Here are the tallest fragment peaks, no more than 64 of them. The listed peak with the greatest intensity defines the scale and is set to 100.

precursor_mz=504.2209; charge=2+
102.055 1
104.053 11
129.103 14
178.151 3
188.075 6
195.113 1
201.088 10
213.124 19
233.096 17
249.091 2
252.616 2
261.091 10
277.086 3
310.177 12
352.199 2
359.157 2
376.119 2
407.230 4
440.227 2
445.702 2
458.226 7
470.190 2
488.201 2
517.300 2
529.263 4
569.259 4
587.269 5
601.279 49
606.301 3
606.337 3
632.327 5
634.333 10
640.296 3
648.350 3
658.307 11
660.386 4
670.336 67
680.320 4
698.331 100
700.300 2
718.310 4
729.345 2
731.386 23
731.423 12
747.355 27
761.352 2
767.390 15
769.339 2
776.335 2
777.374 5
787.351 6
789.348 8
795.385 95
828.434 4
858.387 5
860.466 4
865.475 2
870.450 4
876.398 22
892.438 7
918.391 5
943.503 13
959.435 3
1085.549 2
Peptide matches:
1. MEDDKVAEA (confidence 0.99)
Modified residues: none
Elemental formula: C40H66N10O18S
Calculated mass: 1006.4277 Da
Explained intensity: 20%
Cleavages seen: 7 of 8
Source protein: Sister chromatid cohesion protein PDS5 homolog A (PDS5A, Q29RF7)
Position in protein: 689-697
Organism: Homo sapiens
Peak identities: 102.055 -> E immonium, 104.053 -> M immonium, 201.088 -> y2-H2O, 233.096 -> a2, 261.091 -> b2, 376.119 -> b3, 517.300 -> y5, 632.327 -> y6, 700.300 -> b6-H2O, 718.310 -> b6, 729.345 -> y7-H2O, 747.355 -> y7, 761.352 -> a7, 789.348 -> b7, 858.387 -> y8-H2O, 876.398 -> y8, 918.391 -> b8

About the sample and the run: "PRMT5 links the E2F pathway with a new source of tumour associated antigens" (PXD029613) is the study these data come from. Sample from Homo sapiens. Experimental condition: strain: HCT116; material: colon cancer cells. These peptides were analyzed without prior protease digestion. Instrument | Orbitrap Fusion Lumos.